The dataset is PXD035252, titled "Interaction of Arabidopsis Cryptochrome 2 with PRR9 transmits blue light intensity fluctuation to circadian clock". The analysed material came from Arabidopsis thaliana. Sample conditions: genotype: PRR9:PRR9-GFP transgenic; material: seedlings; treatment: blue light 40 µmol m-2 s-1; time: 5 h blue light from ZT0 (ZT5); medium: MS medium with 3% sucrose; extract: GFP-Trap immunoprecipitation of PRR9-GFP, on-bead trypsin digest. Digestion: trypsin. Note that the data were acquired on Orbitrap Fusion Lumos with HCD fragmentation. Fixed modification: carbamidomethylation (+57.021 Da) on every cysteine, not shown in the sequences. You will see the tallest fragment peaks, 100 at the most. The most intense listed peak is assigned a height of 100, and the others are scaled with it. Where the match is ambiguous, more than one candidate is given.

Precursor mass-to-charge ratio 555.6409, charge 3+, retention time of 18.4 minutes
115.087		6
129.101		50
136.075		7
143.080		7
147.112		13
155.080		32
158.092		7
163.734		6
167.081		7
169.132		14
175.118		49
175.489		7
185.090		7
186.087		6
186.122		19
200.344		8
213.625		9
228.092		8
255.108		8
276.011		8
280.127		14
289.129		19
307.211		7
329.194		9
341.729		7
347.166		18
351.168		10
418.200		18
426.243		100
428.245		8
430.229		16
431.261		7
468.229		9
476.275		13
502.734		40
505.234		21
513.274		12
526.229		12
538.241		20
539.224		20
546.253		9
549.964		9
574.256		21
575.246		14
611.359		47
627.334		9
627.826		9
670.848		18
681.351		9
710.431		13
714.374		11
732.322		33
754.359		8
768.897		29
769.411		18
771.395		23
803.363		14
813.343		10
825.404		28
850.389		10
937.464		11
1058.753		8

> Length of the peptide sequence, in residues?
18 residues in total.

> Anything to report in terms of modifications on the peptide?
No, none.

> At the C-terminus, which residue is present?
Arginine [R].

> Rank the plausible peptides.
KPVSSSGAGPSVGKPPGR
Assignment confidence: 0.99

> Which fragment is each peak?
y4 = 426.243, y1 = 175.118, y6 = 611.359, y17++ = 768.897, b9 = 771.395, y15++ = 670.848, y7 = 710.431, y10++ = 476.275, b11-H2O = 937.464, b8 = 714.374, y3 = 329.194, y4++ = 213.625, precursor-NH3+++ = 549.964, y14++ = 627.334, b9-NH3 = 754.359, y1-NH3 = 158.092, b3-H2O = 307.211, int(GAG) = 186.087

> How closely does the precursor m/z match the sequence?
The calculated m/z comes out at 555.6408, for an error of +0.2 ppm.

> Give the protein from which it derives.
Zinc finger protein ZOP1 (ZOP1, Q7XA66), residues 156 to 173.

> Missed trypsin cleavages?
No, none.